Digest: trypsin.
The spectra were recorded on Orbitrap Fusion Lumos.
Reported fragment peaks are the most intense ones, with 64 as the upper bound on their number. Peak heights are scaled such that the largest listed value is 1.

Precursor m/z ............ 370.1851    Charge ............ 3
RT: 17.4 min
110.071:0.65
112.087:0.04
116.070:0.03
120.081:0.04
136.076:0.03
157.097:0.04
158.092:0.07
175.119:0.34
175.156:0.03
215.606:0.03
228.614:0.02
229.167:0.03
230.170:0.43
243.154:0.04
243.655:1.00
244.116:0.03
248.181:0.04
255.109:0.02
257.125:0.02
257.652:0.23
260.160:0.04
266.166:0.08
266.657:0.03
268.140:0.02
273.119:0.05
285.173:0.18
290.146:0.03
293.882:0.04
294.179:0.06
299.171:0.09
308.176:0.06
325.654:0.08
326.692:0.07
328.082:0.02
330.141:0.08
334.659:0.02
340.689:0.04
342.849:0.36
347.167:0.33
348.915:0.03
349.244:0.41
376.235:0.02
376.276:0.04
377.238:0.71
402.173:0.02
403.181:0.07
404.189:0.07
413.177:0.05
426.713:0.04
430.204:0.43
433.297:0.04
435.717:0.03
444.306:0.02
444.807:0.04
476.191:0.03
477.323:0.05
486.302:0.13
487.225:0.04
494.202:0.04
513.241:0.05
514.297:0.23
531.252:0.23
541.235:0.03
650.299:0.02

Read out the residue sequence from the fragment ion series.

Given a precursor m/z of 370.1851 and a charge of 3+, the neutral mass equals 1107.533 Da.

y series, read from the C-terminus, starting from water plus a proton (19.018):
y1 175.119: +156.101 = R
y2 290.146: +115.027 = D
y3 347.167: +57.021 = G
y4 494.202: +147.035 = M(+15.99)
Gap between the last y ion and the whole peptide (MH+): 614.34 = a gap, left open

b ladder, read from the N-terminal end, beginning with a proton (1.007):
b1 377.238: +376.231 = F with the terminal +229.16
b2 514.297: +137.059 = H

The complement of y 494.202 lies 101.05 from b 514.297: T

For the matched peptide, [TMT6plex]-FHTM[Oxidation]GDR, the calculated mass is 1107.533 Da.

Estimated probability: 0.99
Fragment matches: 110.071 imm(H) | 112.087 imm(R-NH3) | 120.081 imm(F) | 158.092 y1-NH3 | 175.119 y1 | 230.170 cleaved tag | 257.652 b2++ | 273.119 y2-NH3 | 290.146 y2 | 299.171 b3-H2O++ | 308.176 b3++ | 330.141 y3-NH3 | 347.167 y3 | 349.244 a1 | 377.238 b1 | 430.204 y4-CH4SO | 476.191 y4-H2O | 486.302 a2 | 494.202 y4 | 514.297 b2 | 531.252 y5-CH4SO